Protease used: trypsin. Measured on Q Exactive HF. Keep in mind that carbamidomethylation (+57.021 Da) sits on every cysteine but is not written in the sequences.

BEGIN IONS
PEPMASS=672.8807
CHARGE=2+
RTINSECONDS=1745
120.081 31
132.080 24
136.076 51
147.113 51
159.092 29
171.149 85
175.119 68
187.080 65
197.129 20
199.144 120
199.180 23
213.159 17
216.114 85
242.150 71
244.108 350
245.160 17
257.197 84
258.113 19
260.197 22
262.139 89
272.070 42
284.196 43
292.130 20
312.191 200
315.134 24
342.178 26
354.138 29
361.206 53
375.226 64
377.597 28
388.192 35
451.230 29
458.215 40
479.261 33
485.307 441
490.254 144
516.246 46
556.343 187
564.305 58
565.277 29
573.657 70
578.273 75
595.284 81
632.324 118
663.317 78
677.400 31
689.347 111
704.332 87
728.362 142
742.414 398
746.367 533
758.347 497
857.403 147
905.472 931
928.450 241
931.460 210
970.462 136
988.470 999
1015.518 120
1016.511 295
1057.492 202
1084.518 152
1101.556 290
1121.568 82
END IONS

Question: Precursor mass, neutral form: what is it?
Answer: Subtract 1.00728 from the m/z and multiply the result by 2: 1343.747 Da.

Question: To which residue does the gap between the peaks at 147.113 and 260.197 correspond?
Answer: For a gap of 113.084, the match is leucine or isoleucine (L/I), with residue mass 113.084.

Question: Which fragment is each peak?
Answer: 905.472 -> y9; 485.307 -> y5; 742.414 -> y8; 1016.511 -> y10-NH3; 556.343 -> y6; 1015.518 -> y10-H2O; 199.144 -> b2; 171.149 -> a2; 242.150 -> internal-AGI; 136.076 -> imm(Y); 147.113 -> y1; 260.197 -> y2

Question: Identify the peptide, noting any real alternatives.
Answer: VVLQYGEAPAGIK
Certainty: 99%
Likely also present: ECEGIYGDFTR, 2+, precursor 673.79. Ions: 175.119 -> y1; 595.284 -> y5; 758.347 -> y6; 928.450 -> y8; 1057.492 -> y9